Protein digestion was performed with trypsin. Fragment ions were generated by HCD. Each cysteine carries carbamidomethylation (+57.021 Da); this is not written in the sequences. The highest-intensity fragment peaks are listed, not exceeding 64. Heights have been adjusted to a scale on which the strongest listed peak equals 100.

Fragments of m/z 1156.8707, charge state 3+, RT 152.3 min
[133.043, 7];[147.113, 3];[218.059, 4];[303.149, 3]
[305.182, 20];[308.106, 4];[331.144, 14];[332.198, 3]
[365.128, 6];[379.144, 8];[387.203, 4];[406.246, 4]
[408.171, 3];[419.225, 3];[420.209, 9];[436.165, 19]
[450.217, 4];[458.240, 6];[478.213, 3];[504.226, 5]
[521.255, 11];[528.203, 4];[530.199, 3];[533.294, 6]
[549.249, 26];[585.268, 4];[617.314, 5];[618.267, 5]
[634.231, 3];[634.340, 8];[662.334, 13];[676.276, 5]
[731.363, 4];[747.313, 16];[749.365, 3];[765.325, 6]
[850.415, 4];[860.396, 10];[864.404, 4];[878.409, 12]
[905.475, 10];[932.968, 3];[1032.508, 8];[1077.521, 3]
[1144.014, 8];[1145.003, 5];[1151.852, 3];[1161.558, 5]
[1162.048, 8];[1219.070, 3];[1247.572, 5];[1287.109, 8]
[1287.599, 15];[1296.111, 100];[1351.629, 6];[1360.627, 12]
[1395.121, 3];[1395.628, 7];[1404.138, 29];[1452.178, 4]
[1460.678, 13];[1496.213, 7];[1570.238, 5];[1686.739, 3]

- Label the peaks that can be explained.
  y27++ (1296.111), y29++ (1404.138), b5 (549.249), y3 (305.182), GCFA internal (436.165), y27-NH3++ (1287.599), b3 (331.144), y30++ (1460.678), b6 (662.334), y28++ (1360.627), b8 (878.409), a5 (521.255), y8 (905.475), b8-H2O (860.396), y4 (420.209), y27-H2O++ (1287.109), y24++ (1162.048), y21++ (1032.508), a6 (634.340), CFA internal (379.144), y31++ (1496.213), y29-NH3++ (1395.628), immonium C(cam) (133.043), y5 (533.294), GCF internal (365.128), y28-H2O++ (1351.629), y26++ (1247.572), a4 (450.217), PGNGSD internal (528.203), GC internal (218.059), CF internal (308.106), y30-NH3++ (1452.178), a8 (850.415), b4 (478.213), y1 (147.113), FAL internal (332.198), b7 (749.365), a3 (303.149), y10 (1077.521), y25++ (1219.070)

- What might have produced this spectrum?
  IGCFALSEPGNGSDAGAASTTARAEGDSWVLN[Deamidated]GTK - 0.99

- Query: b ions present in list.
  b3, b4, b5, b6, b7 and b8.

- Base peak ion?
  The peak at m/z 1296.111 is the ion y27++, which here means the last 27 residues (PGNGSDAGAASTTARAEGDSWVLNGTK), charge 2+.